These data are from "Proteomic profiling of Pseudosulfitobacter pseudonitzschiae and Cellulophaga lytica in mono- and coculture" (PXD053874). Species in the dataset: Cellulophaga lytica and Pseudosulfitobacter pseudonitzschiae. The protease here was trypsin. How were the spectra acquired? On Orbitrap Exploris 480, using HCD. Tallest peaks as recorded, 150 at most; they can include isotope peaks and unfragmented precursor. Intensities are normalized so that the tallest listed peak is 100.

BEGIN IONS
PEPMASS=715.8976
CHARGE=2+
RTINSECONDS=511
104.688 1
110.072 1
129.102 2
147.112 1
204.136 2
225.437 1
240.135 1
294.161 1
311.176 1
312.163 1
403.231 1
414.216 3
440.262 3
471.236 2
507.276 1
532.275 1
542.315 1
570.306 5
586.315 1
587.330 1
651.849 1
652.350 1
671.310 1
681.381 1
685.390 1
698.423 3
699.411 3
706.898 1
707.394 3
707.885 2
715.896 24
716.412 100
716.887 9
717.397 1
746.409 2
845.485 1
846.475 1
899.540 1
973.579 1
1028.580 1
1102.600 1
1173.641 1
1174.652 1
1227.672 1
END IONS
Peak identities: 147.112 y1, 204.136 y2, 403.231 y4, 532.275 y5, 746.409 y7, 845.485 y8, 973.579 y9, 1102.600 y10, 1173.641 y11, 587.330 y11 2+, 651.849 y12 2+, 586.315 b5, 685.390 b6, 899.540 b8, 1028.580 b9, 1227.672 b11, 129.102 y1-H2O, 240.135 b2-H2O, 311.176 b3-H2O, 706.898 p-H2O 2+, 707.394 p-NH3 2+, 715.896 p 2+, 1174.652 y11 13C
ID: KEAEKVTIEAQGK, probability 99%
Theoretical neutral mass: 1429.7777 Da
Error: +2.1 ppm
Matched intensity: 26%
Backbone bonds with an ion: 10 of 12
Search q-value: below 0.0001